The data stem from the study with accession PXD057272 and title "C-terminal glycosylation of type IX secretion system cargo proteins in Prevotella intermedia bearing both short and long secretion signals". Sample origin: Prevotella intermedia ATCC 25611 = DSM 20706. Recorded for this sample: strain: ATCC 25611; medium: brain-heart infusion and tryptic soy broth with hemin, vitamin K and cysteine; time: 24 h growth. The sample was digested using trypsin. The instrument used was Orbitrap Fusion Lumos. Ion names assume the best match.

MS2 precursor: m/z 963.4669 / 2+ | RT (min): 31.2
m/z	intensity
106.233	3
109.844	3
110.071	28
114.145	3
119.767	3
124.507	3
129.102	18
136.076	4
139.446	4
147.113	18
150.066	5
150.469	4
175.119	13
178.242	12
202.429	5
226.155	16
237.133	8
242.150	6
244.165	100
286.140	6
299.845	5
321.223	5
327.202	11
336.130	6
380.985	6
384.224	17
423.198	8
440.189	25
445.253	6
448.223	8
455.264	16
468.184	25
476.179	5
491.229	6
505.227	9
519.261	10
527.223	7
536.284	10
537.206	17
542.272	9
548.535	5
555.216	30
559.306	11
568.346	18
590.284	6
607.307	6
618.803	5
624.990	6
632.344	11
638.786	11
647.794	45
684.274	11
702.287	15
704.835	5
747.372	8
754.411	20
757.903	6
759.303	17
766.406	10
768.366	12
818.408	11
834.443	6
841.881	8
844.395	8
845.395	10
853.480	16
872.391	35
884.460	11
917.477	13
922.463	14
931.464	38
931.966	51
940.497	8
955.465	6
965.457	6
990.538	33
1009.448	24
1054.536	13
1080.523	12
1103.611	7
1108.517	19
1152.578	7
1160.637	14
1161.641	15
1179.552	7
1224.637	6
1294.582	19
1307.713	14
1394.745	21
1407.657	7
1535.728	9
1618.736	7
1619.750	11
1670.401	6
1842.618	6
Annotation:
- y1 +K, 147.113
- y2 +P, 244.165
- y4 +GM(+15.99), 448.223
- y5 +A, 519.261
- y6 +I, 632.344
- y7 +D, 747.372
- y8 +A, 818.408
- y9 +V, 917.477
- y10 +H, 1054.536
- y12 +GI, 1224.637
- b5, 468.184
- b6 +S, 555.216
- b7 +F, 702.287
- b8 +G, 759.303
- b9 +I, 872.391
- b10 +H, 1009.448
- b10^2, 505.227
- b11 +V, 1108.517
- b12 +A, 1179.552
- b12^2, 590.284
- b13 +D, 1294.582
- b13^2, 647.794
- b14 +I, 1407.657
- b16 +AG, 1535.728
- b16^2, 768.366
- b17^2 +M(+15.99), 841.881
- y1-H2O, 129.102
- y2-H2O, 226.155
- y3-CH4SO, 327.202
- y4-CH4SO, 384.224
- y5-CH4SO, 455.264
- y6-CH4SO, 568.346
- y8-CH4SO, 754.411
- y9-CH4SO, 853.480
- y10-CH4SO, 990.538
- y12-CH4SO, 1160.637
- y13-CH4SO, 1307.713
- y14-CH4SO, 1394.745
- b6-H2O, 537.206
- b7-H2O, 684.274
- b13-H2O^2, 638.786
- a5, 440.189
- a6, 527.223
- a9, 844.395
- a11, 1080.523
- p-CH4SO^2, 931.464
- internal-HV, 237.133
- internal-IAG, 242.150
- internal-VAD, 286.140
- internal-HVAD, 423.198
- Imm-H, 110.071
- p-CH4SO^2 M+1, 931.966
- y12-CH4SO M+1, 1161.641
Putative peptide: GGSEHSFGIHVADIAGM(+15.99)PK
Match probability: 90%
Error: +4.7 ppm
Explained intensity: 77%
Backbone bonds with an ion: 14 of 18
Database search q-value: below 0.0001
Source protein: DNA mismatch repair protein MutS (mutS, A0AAD1BGT8)
Location: 820-838
Protein's organism: Prevotella intermedia
Neutral mass: 1924.919 Da